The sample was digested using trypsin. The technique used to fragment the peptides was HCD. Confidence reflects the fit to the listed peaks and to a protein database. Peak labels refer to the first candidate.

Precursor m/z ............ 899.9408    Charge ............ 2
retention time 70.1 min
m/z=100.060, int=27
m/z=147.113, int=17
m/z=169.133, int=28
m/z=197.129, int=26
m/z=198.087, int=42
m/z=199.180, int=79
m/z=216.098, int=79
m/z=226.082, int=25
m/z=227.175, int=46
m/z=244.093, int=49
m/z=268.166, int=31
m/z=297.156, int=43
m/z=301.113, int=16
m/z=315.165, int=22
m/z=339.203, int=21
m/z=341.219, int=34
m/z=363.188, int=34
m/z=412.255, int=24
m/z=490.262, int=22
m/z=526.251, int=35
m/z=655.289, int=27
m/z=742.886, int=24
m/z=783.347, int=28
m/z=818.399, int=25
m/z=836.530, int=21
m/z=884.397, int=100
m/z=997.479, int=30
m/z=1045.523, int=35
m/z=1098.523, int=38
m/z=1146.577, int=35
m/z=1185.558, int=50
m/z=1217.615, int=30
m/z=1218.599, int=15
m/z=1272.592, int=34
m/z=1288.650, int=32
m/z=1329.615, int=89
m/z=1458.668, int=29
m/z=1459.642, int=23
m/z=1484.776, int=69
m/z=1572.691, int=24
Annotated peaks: {"147.113": "y1", "363.188": "y3", "526.251": "y4", "655.289": "y5", "783.347": "y6", "884.397": "y7", "997.479": "y8", "1098.523": "y9", "1185.558": "y10", "1272.592": "y11", "1329.615": "y12", "1458.668": "y13", "1572.691": "y14", "227.175": "b2", "341.219": "b3", "199.180": "a2", "226.082": "internal NE-H2O", "244.093": "internal NE", "301.113": "internal NEG"}
Best candidate: LLNEGSSTITQEYSEK (99%)
Calculated monoisotopic mass: 1797.8632 Da | Error: +2.1 ppm | Share of listed intensity explained: 54% | Backbone bonds with an ion: 13 of 15 | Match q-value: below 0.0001 | Residues whose order the peaks leave open: S14-E15
Likely interfering peptide: NTVPVAATGAVNDVTNQK (2+), giving b2 216.098, b3 315.165, y4 490.262, y7 818.399, y10 1045.523, y11 1146.577, y12 1217.615, y13 1288.650, y15 1484.776